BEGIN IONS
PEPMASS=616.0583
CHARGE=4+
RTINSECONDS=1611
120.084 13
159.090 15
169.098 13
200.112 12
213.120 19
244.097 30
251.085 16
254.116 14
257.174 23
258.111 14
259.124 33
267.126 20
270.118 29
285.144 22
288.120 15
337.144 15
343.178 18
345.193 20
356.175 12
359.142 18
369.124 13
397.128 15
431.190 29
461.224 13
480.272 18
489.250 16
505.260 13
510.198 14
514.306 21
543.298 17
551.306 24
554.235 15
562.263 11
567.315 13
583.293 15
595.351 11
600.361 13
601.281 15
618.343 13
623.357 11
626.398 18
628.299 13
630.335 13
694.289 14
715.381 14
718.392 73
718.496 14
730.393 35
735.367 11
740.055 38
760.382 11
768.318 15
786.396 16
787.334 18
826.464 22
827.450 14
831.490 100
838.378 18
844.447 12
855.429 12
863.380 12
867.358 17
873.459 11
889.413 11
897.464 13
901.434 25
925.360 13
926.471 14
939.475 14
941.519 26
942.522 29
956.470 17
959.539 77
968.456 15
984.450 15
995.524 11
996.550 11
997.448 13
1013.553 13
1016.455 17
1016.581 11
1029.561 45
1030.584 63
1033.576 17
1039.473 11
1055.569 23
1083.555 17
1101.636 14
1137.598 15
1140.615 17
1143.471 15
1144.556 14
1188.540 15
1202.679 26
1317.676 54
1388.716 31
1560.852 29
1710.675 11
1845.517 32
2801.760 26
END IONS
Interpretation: NEDLRSWTAADTAAQITQRKW
Certainty: 99%
Elemental formula: C106H165N33O35
Theoretical neutral mass: 2460.2146 Da
Precursor mass error: -4.3 ppm
Matched intensity: 40%
Backbone bonds with an ion: 13 of 20
Species: Homo sapiens
Neutral mass: 2460.204 Da
Order not fixed by the main ion series: N1-E2, D3-L4, S6-W7, T17-W21
Marked peaks: 159.09 is immonium W; 244.10 is b2; 258.11 is internal AAD; 288.12 is internal ADT; 480.27 is y7²⁺; 551.31 is y9²⁺; 628.30 is b5; 718.39 is y5; 730.39 is y13²⁺; 740.06 is y19³⁺; 831.49 is y6; 901.43 is b7; 941.52 is y7-H2O; 942.52 is y7-NH3; 959.54 is y7; 984.45 is b8-H2O; 995.52 is y17²⁺; 1013.55 is y8-NH3; 1030.58 is y8; 1101.64 is y9; 1144.56 is b10; 1202.68 is y10; 1317.68 is y11; 1388.72 is y12; 1560.85 is y14

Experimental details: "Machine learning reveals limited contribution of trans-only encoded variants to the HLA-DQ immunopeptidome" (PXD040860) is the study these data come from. Organism: Homo sapiens. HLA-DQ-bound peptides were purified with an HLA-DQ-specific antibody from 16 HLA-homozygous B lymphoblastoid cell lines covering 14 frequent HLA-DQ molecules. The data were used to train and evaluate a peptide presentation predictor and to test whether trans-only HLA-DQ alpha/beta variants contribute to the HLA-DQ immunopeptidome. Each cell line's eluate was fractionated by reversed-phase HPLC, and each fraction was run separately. The sample: run type: fraction series; strain: IHW09052; material: HLA-homozygous B lymphoblastoid cells; medium: RPMI with 15% fetal bovine serum and sodium pyruvate; extract: HLA-DQ-bound peptides (SPVL3 antibody affinity eluate); fraction: RP-HPLC fraction 22. Take into account that no protease digestion was applied to these peptides. MS used: TripleTOF 5600.